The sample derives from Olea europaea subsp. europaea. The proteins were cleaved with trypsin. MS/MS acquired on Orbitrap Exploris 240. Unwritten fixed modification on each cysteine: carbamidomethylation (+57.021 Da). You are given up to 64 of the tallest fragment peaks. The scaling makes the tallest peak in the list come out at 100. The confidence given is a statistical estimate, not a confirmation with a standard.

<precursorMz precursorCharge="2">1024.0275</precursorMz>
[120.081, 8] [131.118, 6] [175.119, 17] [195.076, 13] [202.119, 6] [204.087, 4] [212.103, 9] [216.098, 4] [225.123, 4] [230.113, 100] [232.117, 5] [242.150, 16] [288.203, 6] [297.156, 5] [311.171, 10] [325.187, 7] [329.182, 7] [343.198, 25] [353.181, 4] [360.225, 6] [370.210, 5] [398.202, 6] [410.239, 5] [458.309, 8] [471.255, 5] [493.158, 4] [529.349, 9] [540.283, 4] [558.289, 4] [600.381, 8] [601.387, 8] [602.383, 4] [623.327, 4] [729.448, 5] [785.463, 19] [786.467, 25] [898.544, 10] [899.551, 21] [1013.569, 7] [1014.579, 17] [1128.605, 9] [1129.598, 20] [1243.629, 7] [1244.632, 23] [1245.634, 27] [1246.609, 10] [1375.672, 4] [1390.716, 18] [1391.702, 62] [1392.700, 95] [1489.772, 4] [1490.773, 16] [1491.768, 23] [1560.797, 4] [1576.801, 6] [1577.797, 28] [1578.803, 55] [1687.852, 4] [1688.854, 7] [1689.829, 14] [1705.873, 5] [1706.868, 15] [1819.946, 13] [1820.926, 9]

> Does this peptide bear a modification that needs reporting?
None.

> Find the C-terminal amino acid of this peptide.
R, that is, arginine.

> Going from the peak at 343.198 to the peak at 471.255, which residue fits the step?
That is a gap of 128.057, so it matches glutamine (Q) (residue mass 128.059).

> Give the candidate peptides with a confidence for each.
TQLQSVFDDDIGQAAGLLR (confidence 0.99)

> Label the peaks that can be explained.
* 175.119 = y_1+
* 288.203 = y_2+
* 458.309 = y_4+
* 529.349 = y_5+
* 600.381 = y_6+
* 785.463 = y_8+
* 898.544 = y_9+
* 1013.569 = y_10+
* 1128.605 = y_11+
* 1243.629 = y_12+
* 1390.716 = y_13+
* 1489.772 = y_14+
* 1576.801 = y_15+
* 230.113 = b_2+
* 343.198 = b_3+
* 471.255 = b_4+
* 558.289 = b_5+
* 1687.852 = y_16-NH3+
* 212.103 = b_2-H2O+
* 325.187 = b_3-H2O+
* 540.283 = b_5-H2O+
* 202.119 = a_2+
* 242.150 = internal AGL
* 311.171 = internal LQS-H2O
* 329.182 = internal LQS
* 370.210 = internal QLQ
* 493.158 = internal FDDD
* 120.081 = F immonium
* 1688.854 = y_16-NH3+ M+1

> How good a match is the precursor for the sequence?
A theoretical m/z of 1024.0264 puts the error at +1.1 ppm.

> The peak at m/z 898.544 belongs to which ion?
Identity of m/z 898.544: y_9+ - the last 9 residues (IGQAAGLLR), charge 1+.

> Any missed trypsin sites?
No.